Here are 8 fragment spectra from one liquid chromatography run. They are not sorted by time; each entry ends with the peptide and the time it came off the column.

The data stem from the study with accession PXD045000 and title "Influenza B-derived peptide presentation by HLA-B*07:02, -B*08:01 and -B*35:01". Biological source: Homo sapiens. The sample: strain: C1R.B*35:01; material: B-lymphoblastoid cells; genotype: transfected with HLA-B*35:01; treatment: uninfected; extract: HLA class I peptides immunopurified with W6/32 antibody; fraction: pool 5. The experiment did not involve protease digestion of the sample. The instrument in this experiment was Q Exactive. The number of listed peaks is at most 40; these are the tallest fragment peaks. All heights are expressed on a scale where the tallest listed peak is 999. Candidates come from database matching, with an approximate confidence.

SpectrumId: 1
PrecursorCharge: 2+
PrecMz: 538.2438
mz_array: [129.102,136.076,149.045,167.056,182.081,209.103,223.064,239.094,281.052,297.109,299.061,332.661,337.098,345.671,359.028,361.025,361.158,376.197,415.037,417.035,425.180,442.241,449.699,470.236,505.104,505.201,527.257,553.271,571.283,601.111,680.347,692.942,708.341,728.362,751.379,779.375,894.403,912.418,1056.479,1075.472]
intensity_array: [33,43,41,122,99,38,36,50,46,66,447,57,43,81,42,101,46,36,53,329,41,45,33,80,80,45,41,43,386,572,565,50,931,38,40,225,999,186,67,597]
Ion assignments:
894.403,b8
708.341,b6
1075.472,precursor
680.347,a6
571.283,b5
779.375,b7
182.081,y1
345.671,b6-H2O++
470.236,b4
297.109,y2
505.201,y4
442.241,a4
136.076,imm. Y
553.271,b5-H2O
425.180,int(THAD)
751.379,a7
209.103,int(HA)
Proposed sequence: RPSETHADY
Estimated confidence: 99%
Recorded at 18.7 min

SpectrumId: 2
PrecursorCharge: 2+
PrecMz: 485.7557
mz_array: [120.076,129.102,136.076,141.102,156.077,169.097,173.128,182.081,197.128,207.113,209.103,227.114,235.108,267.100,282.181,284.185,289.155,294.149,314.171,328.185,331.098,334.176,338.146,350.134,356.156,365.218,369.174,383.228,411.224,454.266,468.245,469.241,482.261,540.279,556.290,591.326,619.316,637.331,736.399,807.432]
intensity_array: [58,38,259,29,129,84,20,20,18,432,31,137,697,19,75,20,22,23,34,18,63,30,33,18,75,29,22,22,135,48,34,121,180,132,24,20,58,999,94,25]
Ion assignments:
637.331,y6
235.108,b2
207.113,a2
136.076,imm. Y
482.261,int(PALEA)
227.114,y2
411.224,int(PALE)
540.279,y5
156.077,y1
469.241,y4
736.399,y7
169.097,int(PA)
282.181,int(PAL)
356.156,y3
619.316,y6-H2O
314.171,int(ALE)
338.146,y3-H2O
209.103,y2-H2O
334.176,b3
141.102,int(PA-CO)
807.432,y8
197.128,int(VP)
Proposed sequence: YAVPALEAH
Estimated confidence: 99%
Recorded at 41.8 min

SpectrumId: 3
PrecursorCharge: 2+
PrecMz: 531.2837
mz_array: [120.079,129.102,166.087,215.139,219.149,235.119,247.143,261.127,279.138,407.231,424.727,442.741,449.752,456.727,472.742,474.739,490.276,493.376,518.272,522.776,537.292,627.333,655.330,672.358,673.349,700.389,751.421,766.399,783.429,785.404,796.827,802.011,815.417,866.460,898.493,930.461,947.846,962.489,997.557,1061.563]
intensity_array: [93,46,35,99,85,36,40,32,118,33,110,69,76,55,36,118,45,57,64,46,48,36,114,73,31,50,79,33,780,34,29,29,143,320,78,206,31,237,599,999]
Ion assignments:
783.429,b6
866.460,b7-CH4SO
962.489,y7
930.461,b7
815.417,y6
279.138,y2
655.330,b5
215.139,y2-CH4SO
120.079,imm. F
219.149,a2
751.421,y6-CH4SO
898.493,y7-CH4SO
518.272,b4
456.727,b7-H2O++
700.389,y5
537.292,int(DRHK)
490.276,a4
247.143,b2
472.742,y7-H2O++
627.333,a5
766.399,b6-NH3
407.231,y3
261.127,y2-H2O
Proposed sequence: VFDRHKM(ox)L
Estimated confidence: 99%
Recorded at 25.2 min

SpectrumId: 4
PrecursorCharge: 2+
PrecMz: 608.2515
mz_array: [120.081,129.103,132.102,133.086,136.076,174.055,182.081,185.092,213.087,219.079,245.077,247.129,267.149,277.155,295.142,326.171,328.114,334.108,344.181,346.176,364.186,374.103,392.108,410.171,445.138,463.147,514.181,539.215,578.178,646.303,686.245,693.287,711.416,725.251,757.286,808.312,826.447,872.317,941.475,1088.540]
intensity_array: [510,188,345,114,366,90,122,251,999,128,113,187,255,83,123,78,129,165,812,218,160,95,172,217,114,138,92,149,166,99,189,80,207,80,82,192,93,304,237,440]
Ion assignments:
344.181,y3
120.081,imm. F
132.102,y1
872.317,b7
267.149,a2
410.171,b3
808.312,b7-CH4SO
686.245,b5
247.129,y2
334.108,int(M(ox)AD)
539.215,b4
463.147,int(DEM(ox)A)
328.114,int(DPD)
295.142,b2
757.286,b6
693.287,b6-CH4SO
326.171,y3-H2O
Proposed sequence: FFDEM(ox)ADPDL
Estimated confidence: 99%
Recorded at 62.3 min

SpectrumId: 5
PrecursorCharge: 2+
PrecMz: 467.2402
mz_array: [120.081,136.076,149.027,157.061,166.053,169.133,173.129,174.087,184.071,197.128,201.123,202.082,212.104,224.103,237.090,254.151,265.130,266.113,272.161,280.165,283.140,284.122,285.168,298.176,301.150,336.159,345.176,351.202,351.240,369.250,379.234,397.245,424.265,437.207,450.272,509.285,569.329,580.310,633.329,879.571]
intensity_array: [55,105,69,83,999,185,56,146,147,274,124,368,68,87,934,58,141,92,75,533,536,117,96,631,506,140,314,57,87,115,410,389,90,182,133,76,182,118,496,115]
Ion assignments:
166.053,y1
237.090,y2
298.176,int(PVT)
283.140,b3-H2O
280.165,int(PVT-H2O)
301.150,b3
633.329,y6
397.245,int(VPVT)
202.082,b2
197.128,int(VP)
169.133,int(VP-CO)
437.207,y4
569.329,y6-CH4SO
184.071,b2-H2O
174.087,a2
336.159,y3
201.123,int(VT)
580.310,b6-H2O
284.122,b3-NH3
272.161,y3-CH4SO
173.129,int(VT-CO)
Proposed sequence: NSVPVTVAM(ox)
Estimated confidence: 99%
Recorded at 38.4 min

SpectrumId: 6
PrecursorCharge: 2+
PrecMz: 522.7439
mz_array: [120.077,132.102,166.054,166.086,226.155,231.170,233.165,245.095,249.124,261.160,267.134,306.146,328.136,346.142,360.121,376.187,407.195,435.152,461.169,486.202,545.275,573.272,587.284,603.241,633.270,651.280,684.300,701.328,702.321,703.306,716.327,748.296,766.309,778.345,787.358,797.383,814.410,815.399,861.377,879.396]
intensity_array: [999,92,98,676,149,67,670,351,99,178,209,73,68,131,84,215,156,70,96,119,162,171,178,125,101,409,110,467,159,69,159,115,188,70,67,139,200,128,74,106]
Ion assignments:
166.086,y1
233.165,a2
651.280,y6-H2O
245.095,int(PM(ox))
376.187,b3
267.134,y2
766.309,y7-H2O
261.160,b2
407.195,y4-H2O
346.142,int(PM(ox)T)
815.399,b8-CH4SO
879.396,b8
249.124,y2-H2O
461.169,int(DPM(ox)T)
360.121,int(DPM(ox))
861.377,b8-H2O
306.146,y3-H2O
778.345,b7
703.306,b6-H2O
Proposed sequence: LFDPM(ox)TGTF
Estimated confidence: 99%
Recorded at 64.5 min

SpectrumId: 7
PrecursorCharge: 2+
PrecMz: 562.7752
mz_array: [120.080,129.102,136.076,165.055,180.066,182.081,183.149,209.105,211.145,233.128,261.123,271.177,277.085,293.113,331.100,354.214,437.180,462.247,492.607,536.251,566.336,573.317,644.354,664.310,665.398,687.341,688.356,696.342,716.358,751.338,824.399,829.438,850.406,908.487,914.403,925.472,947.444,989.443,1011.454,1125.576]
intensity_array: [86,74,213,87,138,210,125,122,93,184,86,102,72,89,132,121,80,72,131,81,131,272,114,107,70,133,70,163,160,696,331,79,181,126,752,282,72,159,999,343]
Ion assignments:
1011.454,y8
914.403,y7
751.338,y6
136.076,imm. Y
233.128,int(PY-CO)
850.406,y7-CH4SO
687.341,y6-CH4SO
183.149,a2
664.310,y5
211.145,b2
261.123,int(PY)
536.251,y4
437.180,y3
688.356,b6
Proposed sequence: LPYSQVRDM(ox)
Estimated confidence: 99%
Recorded at 30.2 min

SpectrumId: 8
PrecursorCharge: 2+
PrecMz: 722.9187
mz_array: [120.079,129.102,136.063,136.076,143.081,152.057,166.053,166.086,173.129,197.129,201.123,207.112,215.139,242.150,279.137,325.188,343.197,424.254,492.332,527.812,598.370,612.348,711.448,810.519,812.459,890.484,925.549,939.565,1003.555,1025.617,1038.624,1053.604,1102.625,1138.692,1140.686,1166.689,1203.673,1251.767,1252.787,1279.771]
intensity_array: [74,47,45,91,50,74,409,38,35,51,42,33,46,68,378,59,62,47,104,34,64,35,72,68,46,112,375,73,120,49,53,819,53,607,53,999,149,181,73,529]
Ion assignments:
1166.689,b11
1053.604,b10
1138.692,a11
1279.771,b12
166.053,y1
279.137,y2
925.549,b9
1203.673,y10
1003.555,y8
890.484,y7
939.565,y8-CH4SO
711.448,b7
810.519,b8
242.150,b3
343.197,b4
325.188,b4-H2O
1038.624,y9-CH4SO
1102.625,y9
143.081,b2
424.254,b5-H2O
215.139,y2-CH4SO
201.123,int(VT)
173.129,int(VT-CO)
Proposed sequence: AAVTVLRVDQIIM(ox)
Estimated confidence: 99%
Recorded at 60.0 min